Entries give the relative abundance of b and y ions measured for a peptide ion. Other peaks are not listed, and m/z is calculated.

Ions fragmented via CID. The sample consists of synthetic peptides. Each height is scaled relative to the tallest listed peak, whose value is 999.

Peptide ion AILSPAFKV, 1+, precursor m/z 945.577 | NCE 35
385.245 70 b4
393.250 120 y3
464.287 40 y4
482.297 20 b5
553.334 140 b6
561.340 999 y5
648.372 380 y6
700.403 450 b7
761.456 270 y7
828.498 270 b8
874.540 10 y8

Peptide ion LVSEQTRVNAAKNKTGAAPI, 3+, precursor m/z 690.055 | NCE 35
229.155 90 y2
300.192 10 y3
549.799 10 b10 2+
627.862 10 y13 2+
649.365 10 b12 2+
657.393 30 y7
658.341 60 b6
706.386 30 b13 2+
756.436 30 y15 2+
770.434 20 b14 2+
771.436 70 y8
814.442 150 b7
820.466 40 y16 2+
849.468 10 b16 2+
884.987 120 y17 2+
899.531 40 y9
913.510 20 b8
920.505 999 b18 2+
928.503 500 y18 2+
978.037 40 y19 2+
1027.553 20 b9
1098.590 10 b10
1169.627 30 b11

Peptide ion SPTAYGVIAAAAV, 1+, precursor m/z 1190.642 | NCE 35
676.330 60 b7
789.414 110 b8
860.451 140 b9
931.488 330 b10
1002.525 779 b11
1073.563 999 b12

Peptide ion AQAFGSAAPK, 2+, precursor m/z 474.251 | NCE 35
200.103 430 b2
244.166 130 y2
271.140 250 b3
315.203 50 y3
374.703 10 y8 2+
386.240 20 y4
418.208 90 b4
438.732 60 y9 2+
530.293 270 y6
633.299 20 b7
677.362 440 y7
704.336 100 b8
748.399 999 y8

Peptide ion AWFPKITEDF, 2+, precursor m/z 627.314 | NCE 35
258.124 539 b2
281.113 100 y2
405.192 280 b3
410.156 30 y3
487.261 20 b8 2+
498.755 190 y8 2+
502.245 20 b4
511.203 70 y4
544.774 170 b9 2+
591.795 30 y9 2+
743.424 90 b6
752.383 20 y6
844.472 60 b7
849.435 999 y7
973.514 170 b8
996.504 709 y8
1088.541 170 b9

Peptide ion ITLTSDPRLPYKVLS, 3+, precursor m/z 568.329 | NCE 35
215.139 30 b2
429.271 20 b4
516.303 20 b5
536.829 999 y9 2+
631.330 170 b6
637.859 30 y11 2+
688.383 80 y12 2+
744.925 240 y13 2+
795.448 40 y14 2+
799.469 20 b14 2+

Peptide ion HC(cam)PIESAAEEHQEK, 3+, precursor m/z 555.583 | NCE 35
254.620 32 b4 2+
271.140 64 y4 2+
276.155 32 y2
298.097 202 b2
319.142 11 b5 2+
335.661 21 y5 2+
362.658 85 b6 2+
395.150 21 b3
398.176 42 b7 2+
400.183 32 y6 2+
404.214 85 y3
433.695 74 b8 2+
435.701 191 y7 2+
471.220 74 y8 2+
498.216 85 b9 2+
508.234 64 b4
514.736 266 y9 2+
541.273 191 y4
579.257 21 y10 2+
631.267 53 b11 2+
635.799 21 y11 2+
637.276 149 b5
670.315 138 y5
684.326 999 y12 2+
695.296 42 b12 2+
724.308 96 b6
759.818 223 b13 2+
764.341 489 y13 2+
795.345 128 b7
799.358 170 y6
866.383 85 b8
870.395 202 y7
941.432 32 y8
995.425 42 b9
1028.464 64 y9
1124.468 32 b10
1157.507 21 y10

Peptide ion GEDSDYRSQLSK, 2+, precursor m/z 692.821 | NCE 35
234.145 120 y2
302.098 48 b3
347.229 96 y3
359.714 12 y6 2+
389.130 24 b4
412.164 36 b7 2+
441.246 698 y7 2+
455.680 36 b8 2+
475.287 36 y4
498.759 36 y8 2+
504.157 156 b5
519.710 24 b9 2+
542.275 855 y9 2+
562.320 217 y5
576.252 48 b10 2+
599.789 999 y10 2+
619.768 60 b11 2+
664.310 84 y11 2+
667.221 48 b6
718.421 48 y6
823.322 397 b7
881.484 795 y7
910.354 60 b8
996.511 72 y8
1038.412 301 b9
1083.543 60 y9
1151.496 614 b10
1198.570 72 y10
1238.528 349 b11

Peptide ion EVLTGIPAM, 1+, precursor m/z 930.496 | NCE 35
318.148 80 y3
342.202 10 b3
500.271 160 b5
589.301 40 y6
613.356 999 b6
702.385 70 y7
710.408 10 b7
781.445 110 b8

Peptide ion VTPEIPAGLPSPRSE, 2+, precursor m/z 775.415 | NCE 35
427.219 10 b4
488.246 20 y4
540.303 100 b5
562.309 10 y11 2+
672.331 160 y6
675.357 999 y13 2+
701.888 10 b14 2+
708.393 10 b7
725.880 20 y14 2+
785.415 10 y7
842.437 30 y8
878.498 100 b9
1010.527 450 y10
1062.583 20 b11
1123.611 20 y11
1349.706 30 y13

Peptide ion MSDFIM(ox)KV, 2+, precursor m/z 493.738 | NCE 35
219.080 320 b2
246.181 190 y2
334.107 220 b3
384.702 30 y6 2+
393.217 410 y3
428.218 50 y7 2+
435.198 320 b7 2+
481.175 160 b4
506.301 330 y4
594.259 170 b5
653.369 340 y5
741.295 300 b6
768.396 999 y6
855.428 919 y7
869.390 200 b7

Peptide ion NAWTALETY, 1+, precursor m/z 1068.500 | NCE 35
372.167 30 b3
412.171 30 y3
473.214 40 b4
525.255 30 y4
544.251 140 b5
596.293 40 y5
657.336 400 b6
697.340 130 y6
786.378 629 b7
883.420 150 y7
887.426 999 b8

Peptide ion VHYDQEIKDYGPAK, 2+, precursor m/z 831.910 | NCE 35
237.135 98 b2
315.203 155 y3
372.224 127 y4
389.708 267 y7 2+
400.198 253 b3
443.209 14 b7 2+
446.250 28 y8 2+
507.256 14 b8 2+
510.772 28 y9 2+
515.225 211 b4
535.287 999 y5
574.801 42 y10 2+
632.314 56 y11 2+
643.283 98 b5
650.314 394 y6
674.812 28 b11 2+
713.846 619 y12 2+
723.338 42 b12 2+
758.857 239 b13 2+
772.326 253 b6
778.409 394 y7
782.376 577 y13 2+
885.410 324 b7
891.493 225 y8
1013.505 141 b8
1020.536 141 y9
1128.532 619 b9
1148.595 239 y10
1263.622 310 y11
1291.595 141 b10
1348.617 127 b11
1426.685 676 y12
1516.707 14 b13